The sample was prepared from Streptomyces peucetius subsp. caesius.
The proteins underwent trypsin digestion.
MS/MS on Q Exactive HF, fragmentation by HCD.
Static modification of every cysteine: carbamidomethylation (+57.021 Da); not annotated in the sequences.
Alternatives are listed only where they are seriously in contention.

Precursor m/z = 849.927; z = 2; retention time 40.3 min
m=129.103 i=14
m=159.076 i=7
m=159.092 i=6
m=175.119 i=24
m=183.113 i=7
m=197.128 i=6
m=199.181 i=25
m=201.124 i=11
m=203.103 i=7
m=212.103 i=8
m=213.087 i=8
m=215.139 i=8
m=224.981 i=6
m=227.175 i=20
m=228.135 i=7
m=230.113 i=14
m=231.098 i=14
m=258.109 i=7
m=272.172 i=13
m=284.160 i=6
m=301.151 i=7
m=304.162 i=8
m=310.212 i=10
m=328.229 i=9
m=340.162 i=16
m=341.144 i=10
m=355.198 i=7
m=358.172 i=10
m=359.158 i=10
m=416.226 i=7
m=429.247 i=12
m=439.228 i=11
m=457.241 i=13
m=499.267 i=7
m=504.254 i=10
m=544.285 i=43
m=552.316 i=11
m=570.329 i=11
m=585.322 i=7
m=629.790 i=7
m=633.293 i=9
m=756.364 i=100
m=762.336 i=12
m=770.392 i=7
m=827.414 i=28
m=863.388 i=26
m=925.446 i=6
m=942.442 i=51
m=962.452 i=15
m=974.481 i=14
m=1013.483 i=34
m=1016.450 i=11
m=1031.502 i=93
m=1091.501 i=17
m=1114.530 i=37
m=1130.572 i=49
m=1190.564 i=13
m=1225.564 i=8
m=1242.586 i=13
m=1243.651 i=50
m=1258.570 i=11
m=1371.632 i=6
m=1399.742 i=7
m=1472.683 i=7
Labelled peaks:
mz,ion
175.119,y1 +R
272.172,y2 +P
416.226,y4 +GS
544.285,y5 +Q
756.364,y7 +PD
942.442,y8 +W
1013.483,y9 +A
1114.530,y10 +T
1242.586,y11 +Q
1371.632,y12 +E
1472.683,y13 +T
227.175,b2 +LL
585.322,b5 +TEQ
1225.564,y11-NH3
310.212,b3-H2O
199.181,a2
341.144,internal PDQ
359.158,internal TEQ
159.092,immonium W
Ranked matches:
1) LLTEQTAWPDQGSPR	99%
Mods: none
Elemental formula: C74H115N21O25
Theoretical neutral mass: 1697.8373 Da
Backbone bonds with an ion: 11 of 14
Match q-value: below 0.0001
Observed mass: 1697.839 Da
Residues the ladder does not order: P9-D10, G12-S13
Likely co-fragmented peptide: TGAAGVLVGFGGGAAHTTR [z=2] - b2 159.076, b3 230.113, b4 301.151, b5 358.172, b6 457.241, b7 570.329, y8 770.392, y9 827.414, y10 974.481, y11 1031.502, y12 1130.572, y13 1243.651, y15 1399.742